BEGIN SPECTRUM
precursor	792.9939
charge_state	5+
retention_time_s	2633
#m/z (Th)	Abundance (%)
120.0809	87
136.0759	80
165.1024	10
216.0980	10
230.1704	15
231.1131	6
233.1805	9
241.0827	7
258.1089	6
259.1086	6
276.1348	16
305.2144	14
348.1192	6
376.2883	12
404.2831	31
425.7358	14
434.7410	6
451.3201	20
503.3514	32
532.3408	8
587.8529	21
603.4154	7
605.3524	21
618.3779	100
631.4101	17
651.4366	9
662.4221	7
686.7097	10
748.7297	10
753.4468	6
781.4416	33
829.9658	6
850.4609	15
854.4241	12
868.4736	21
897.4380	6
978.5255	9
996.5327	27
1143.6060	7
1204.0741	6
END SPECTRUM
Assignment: [TMTpro]-VVDYSQFQESDDADEDYGRDSGPPTK[TMTpro]K[TMTpro] (confidence 0.99)
Theoretical neutral mass: 3959.9483 Da; Matched intensity: 81%; Backbone bonds with an ion: 13 of 26; Protein match: Nuclear ubiquitous casein and cyclin-dependent kinase substrate 1 (NUCKS1, Q9H1E3); Location: 10-36; Species: Homo sapiens; Measured neutral mass: 3959.933 Da
Ions assigned:
451.3201  y1 +K[TMTpro]
605.3524  y11+++
686.7097  y13+++ +ED
748.7297  y15+++ +AD
854.4241  y18+++ +SDD
897.4380  y19+++ +E
404.2831  b1 +[TMTpro]-V
503.3514  b2 +V
618.3779  b3 +D
781.4416  b4 +Y
868.4736  b5 +S
996.5327  b6 +Q
1143.6060  b7 +F
850.4609  b5-H2O
978.5255  b6-H2O
376.2883  a1
753.4468  a4
216.0980  SQ internal
258.1089  QE internal
276.1348  QF internal
631.4101  PTK[TMTpro] internal
120.0809  Imm-F
136.0759  Imm-Y
305.2144  whole tag

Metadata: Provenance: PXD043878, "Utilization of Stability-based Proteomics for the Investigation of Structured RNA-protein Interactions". Taxonomy: Homo sapiens. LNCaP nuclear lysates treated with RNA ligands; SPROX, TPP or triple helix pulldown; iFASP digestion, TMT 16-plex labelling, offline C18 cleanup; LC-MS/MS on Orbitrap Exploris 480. Sample details: strain: LNCaP; material: nuclear lysate. Digest: trypsin. The instrument was Orbitrap Exploris 480, and the fragmentation method was HCD.